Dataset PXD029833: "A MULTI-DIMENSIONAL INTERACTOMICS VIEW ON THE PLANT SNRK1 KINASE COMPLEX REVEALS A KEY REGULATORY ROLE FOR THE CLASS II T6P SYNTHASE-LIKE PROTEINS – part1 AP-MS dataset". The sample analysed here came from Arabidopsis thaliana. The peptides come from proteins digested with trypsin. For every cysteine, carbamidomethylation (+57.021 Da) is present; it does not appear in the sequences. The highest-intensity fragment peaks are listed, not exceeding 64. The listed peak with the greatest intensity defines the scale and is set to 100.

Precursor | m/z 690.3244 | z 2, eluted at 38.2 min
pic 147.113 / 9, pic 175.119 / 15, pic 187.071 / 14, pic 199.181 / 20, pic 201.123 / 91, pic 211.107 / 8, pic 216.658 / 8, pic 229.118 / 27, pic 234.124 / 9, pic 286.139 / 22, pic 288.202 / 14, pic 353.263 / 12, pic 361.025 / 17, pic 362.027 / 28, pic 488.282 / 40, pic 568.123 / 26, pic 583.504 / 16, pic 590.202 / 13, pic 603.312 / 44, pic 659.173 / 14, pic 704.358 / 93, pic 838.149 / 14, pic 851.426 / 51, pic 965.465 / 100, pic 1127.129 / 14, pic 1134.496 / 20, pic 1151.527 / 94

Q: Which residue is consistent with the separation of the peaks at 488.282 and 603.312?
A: It works out to 115.030, which fits aspartate (D) (residue mass 115.027).

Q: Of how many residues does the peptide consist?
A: Length: 12 residues.

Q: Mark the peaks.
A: 175.12 y(1); 187.07 int. GE; 201.12 a(2); 211.11 b(2)-H2O; 229.12 b(2); 286.14 b(3); 288.20 y(2); 488.28 y(4); 603.31 y(5); 704.36 y(6); 851.43 y(7); 965.47 y(8); 1134.50 y(10)-NH3; 1151.53 y(10)

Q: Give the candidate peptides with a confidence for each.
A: DLGENFTDAEIR
Estimated confidence: 0.99
Competing matches: none in contention

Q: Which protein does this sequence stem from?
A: Probable calcium-binding protein CML20 (CML20, O82659), residues 127 to 138 (not unique: other genes encoding it, 2).

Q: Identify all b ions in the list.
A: b2 and b3.

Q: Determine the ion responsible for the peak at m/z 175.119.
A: m/z 175.119 represents y(1), namely the last residue (R), charge 1+.